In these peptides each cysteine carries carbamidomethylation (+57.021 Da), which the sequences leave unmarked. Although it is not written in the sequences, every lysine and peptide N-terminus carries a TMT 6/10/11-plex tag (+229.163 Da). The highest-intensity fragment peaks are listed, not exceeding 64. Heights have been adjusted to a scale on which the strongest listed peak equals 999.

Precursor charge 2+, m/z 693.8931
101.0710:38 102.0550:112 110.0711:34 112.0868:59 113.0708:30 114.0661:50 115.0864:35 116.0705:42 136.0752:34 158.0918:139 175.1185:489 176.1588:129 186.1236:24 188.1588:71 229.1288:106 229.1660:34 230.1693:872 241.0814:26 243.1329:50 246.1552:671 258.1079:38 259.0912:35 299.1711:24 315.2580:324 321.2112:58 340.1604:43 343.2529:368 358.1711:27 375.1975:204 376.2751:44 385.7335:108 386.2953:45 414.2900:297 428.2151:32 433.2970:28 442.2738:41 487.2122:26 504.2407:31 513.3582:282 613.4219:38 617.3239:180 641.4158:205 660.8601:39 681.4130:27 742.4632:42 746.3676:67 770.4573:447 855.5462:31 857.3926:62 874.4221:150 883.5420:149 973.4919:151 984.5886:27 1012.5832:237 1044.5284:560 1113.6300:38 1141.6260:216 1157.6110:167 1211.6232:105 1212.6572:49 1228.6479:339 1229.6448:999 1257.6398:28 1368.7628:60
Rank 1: IAVQELEEAR (prob. 0.99)
Theoretical neutral mass: 1385.7717 Da
Share of listed intensity explained: 73%
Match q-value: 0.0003
Annotated peaks:
101.0710 38 immonium Q
102.0550 112 immonium E
110.0711 34 unassigned
112.0868 59 immonium R-NH3
113.0708 30 unassigned
114.0661 50 unassigned
115.0864 35 unassigned
116.0705 42 unassigned
136.0752 34 unassigned
158.0918 139 y1-NH3
175.1185 489 y1
176.1588 129 unassigned
186.1236 24 unassigned
188.1588 71 unassigned
229.1288 106 y2-NH3
229.1660 34 unassigned
230.1693 872 whole tag
241.0814 26 internal-EE-H2O
243.1329 50 internal-EL
246.1552 671 y2
258.1079 38 internal-QE
259.0912 35 internal-EE
299.1711 24 internal-AVQ
315.2580 324 a1
321.2112 58 unassigned
340.1604 43 unassigned
343.2529 368 b1
358.1711 27 y3-NH3
375.1975 204 y3
376.2751 44 unassigned
385.7335 108 unassigned
386.2953 45 a2
414.2900 297 b2
428.2151 32 internal-AVQE
433.2970 28 unassigned
442.2738 41 unassigned
487.2122 26 y4-NH3
504.2407 31 y4
513.3582 282 b3
613.4219 38 a4
617.3239 180 y5
641.4158 205 b4
660.8601 39 unassigned
681.4130 27 unassigned
742.4632 42 a5
746.3676 67 y6
770.4573 447 b5
855.5462 31 a6
857.3926 62 y7-NH3
874.4221 150 y7
883.5420 149 b6
973.4919 151 y8
984.5886 27 a7
1012.5832 237 b7
1044.5284 560 y9
1113.6300 38 a8
1141.6260 216 b8
1157.6110 167 unassigned
1211.6232 105 unassigned
1212.6572 49 b9
1228.6479 339 unassigned
1229.6448 999 unassigned
1257.6398 28 unassigned
1368.7628 60 unassigned

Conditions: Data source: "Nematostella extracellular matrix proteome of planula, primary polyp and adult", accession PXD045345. Sampled organism(s): Nematostella vectensis. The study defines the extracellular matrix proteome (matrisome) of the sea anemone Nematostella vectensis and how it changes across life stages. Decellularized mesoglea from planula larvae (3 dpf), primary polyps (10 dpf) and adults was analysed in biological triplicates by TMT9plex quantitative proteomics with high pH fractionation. Sample conditions: material: decellularized mesoglea (extracellular matrix). The peptides come from proteins digested with trypsin. Mass spectrometer: Q Exactive.